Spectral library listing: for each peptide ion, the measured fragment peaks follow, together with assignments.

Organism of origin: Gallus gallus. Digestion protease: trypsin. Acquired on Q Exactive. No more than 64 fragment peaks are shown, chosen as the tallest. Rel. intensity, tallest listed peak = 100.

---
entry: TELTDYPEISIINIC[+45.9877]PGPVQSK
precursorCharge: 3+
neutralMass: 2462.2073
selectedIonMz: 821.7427
MZ: [101.071, 110.071, 120.081, 129.097, 136.076, 147.113, 155.086, 159.088, 167.092, 169.111, 175.119, 183.120, 185.109, 187.114, 195.086, 201.126, 203.103, 215.137, 228.132, 231.099, 234.143, 244.130, 266.126, 340.190, 344.183, 351.213, 356.702, 362.204, 379.207, 409.207, 422.251, 427.220, 450.246, 479.261, 522.294, 524.240, 558.326, 566.266, 579.283, 615.351, 702.823, 705.308, 708.331, 712.400, 723.320, 731.334, 766.851, 775.395, 814.390, 823.393, 861.394, 871.394, 938.457, 949.411, 974.481, 1062.498, 1067.496, 1088.521, 1131.522, 1149.524, 1196.541, 1201.605, 1267.580, 1344.701]
relInt: [10, 16, 16, 7, 14, 6, 6, 7, 6, 7, 11, 7, 7, 6, 6, 8, 16, 6, 17, 31, 6, 6, 6, 10, 11, 16, 9, 7, 13, 13, 5, 8, 9, 8, 5, 5, 9, 7, 6, 11, 19, 9, 7, 68, 13, 20, 11, 14, 15, 100, 45, 5, 18, 8, 11, 6, 14, 19, 11, 6, 28, 12, 39, 6]
annotation: ["Q immonium", null, null, null, "Y immonium", "y1+", null, null, null, null, null, null, null, null, null, null, "a2+", null, null, "b2+", "y2+", null, null, null, "b3+", null, "y7++", "y3+", null, null, null, "b4-H2O+", null, "PGPVQ internal", null, null, "y5+", null, null, "y6+", null, "b6-H2O+", null, "y7+", "b6+", null, null, null, null, null, "y8+", null, null, "b8+", "y9+", "b9+", null, "y10+", "b10-H2O+", "b10+", null, "y11+", null, null]
Confidence in the match: almost certain, 99%